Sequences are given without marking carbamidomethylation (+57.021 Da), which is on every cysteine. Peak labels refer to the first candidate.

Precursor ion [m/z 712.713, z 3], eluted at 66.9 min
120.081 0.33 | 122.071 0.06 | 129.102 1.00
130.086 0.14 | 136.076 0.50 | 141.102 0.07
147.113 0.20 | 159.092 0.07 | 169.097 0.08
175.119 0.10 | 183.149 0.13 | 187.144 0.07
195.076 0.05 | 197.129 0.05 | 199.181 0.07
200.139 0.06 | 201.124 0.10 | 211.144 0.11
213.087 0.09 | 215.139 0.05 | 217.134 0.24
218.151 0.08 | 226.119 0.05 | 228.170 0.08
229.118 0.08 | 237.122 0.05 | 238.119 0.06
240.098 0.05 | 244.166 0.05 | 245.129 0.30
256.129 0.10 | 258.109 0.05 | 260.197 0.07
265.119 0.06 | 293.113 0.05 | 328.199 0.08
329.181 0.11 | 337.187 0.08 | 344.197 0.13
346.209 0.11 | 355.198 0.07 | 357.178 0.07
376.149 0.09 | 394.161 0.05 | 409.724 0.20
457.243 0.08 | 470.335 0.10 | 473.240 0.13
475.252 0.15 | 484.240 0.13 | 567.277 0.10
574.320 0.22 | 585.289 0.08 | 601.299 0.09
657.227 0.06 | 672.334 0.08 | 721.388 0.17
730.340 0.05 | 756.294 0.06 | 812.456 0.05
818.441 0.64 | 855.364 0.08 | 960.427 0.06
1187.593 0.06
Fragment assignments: 147.113 y1; 218.151 y2; 346.209 y3; 475.252 y4; 574.320 y5; 721.388 y6; 818.441 y7; 409.724 y7^2+; 228.170 b2; 812.456 b8; 129.102 y1-H2O; 130.086 y1-NH3; 200.139 y2-H2O; 201.124 y2-NH3; 328.199 y3-H2O; 329.181 y3-NH3; 457.243 y4-H2O; 211.144 b2-NH3; 1187.593 b11-H2O; 141.102 internal PA-CO; 169.097 internal PA; 187.144 internal TL-CO; 197.129 internal TL-H2O; 215.139 internal TL; 217.134 internal PF-CO; 229.118 internal VE; 237.122 internal TY-CO; 238.119 internal PAS-H2O; 240.098 internal EQ-H2O; 245.129 internal PF; 256.129 internal PAS; 258.109 internal EQ; 265.119 internal TY; 293.113 internal YE; 344.197 internal PFV; 355.198 internal PASV; 357.178 internal VEQ; 376.149 internal ETY-H2O; 394.161 internal ETY; 473.240 internal PFVE; 484.240 internal PASVE; 585.289 internal PASVET; 601.299 internal PFVEQ; 672.334 internal PFVEQA; 120.081 immonium F; 136.076 immonium Y
Peptide matches:
1. VKPASVETYETLPFVEQAK (99%)
Calculated mass: 2135.1150 Da
Explained intensity: 84%
Backbone bonds with an ion: 9 of 18
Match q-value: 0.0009
Neutral mass: 2135.117 Da
Peptide ends: one end was not made by the enzyme
Residues the ladder does not order: V1-K2, P3-T8, Y9-L12

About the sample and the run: The sample originates from Treponema denticola ATCC 35405. SDS-PAGE for 6 min, in-gel trypsin digestion, Orbitrap (Q Exactive) LC-MS/MS, label-free quantification with MaxQuant. Proteins were digested with trypsin. The experiment used Q Exactive as its mass spectrometer.